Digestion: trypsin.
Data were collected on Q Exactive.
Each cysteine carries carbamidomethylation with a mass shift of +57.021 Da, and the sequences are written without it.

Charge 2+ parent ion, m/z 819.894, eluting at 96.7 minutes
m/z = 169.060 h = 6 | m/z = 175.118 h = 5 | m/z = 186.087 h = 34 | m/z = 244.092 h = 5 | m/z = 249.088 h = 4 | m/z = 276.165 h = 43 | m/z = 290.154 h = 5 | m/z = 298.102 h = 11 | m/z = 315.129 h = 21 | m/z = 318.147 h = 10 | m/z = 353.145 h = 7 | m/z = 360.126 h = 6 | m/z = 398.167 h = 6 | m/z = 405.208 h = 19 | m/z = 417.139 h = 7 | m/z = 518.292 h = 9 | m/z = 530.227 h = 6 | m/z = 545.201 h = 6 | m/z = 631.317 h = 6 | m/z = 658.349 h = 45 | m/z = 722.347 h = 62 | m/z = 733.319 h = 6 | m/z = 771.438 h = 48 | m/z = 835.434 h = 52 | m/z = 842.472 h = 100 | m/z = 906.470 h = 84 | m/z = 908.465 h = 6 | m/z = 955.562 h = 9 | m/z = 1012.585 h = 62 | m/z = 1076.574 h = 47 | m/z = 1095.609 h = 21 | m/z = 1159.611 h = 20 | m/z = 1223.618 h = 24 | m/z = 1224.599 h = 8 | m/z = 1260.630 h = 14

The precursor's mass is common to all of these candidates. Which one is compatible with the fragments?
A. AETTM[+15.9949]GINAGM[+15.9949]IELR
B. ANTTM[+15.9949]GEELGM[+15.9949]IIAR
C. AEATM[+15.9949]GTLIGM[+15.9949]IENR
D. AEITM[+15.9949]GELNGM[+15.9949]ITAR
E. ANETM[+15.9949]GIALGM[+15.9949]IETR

E (ANETM[+15.9949]GIALGM[+15.9949]IETR).

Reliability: confident, 99%
Peak identities: y1 at 175.118; y2 at 276.165; y3 at 405.208; y4 at 518.292; y6 at 722.347; y7 at 835.434; y8 at 906.470; y10 at 1076.574; y11 at 1223.618; b2 at 186.087; b3 at 315.129; b7 at 733.319; y6-CH4SO at 658.349; y7-CH4SO at 771.438; y8-CH4SO at 842.472; y11-CH4SO at 1159.611; b2-NH3 at 169.060; b3-NH3 at 298.102; b4-H2O at 398.167; b5-H2O at 545.201; internal-NE at 244.092; internal-TM[+15.9949] at 249.088; internal-M[+15.9949]GI at 318.147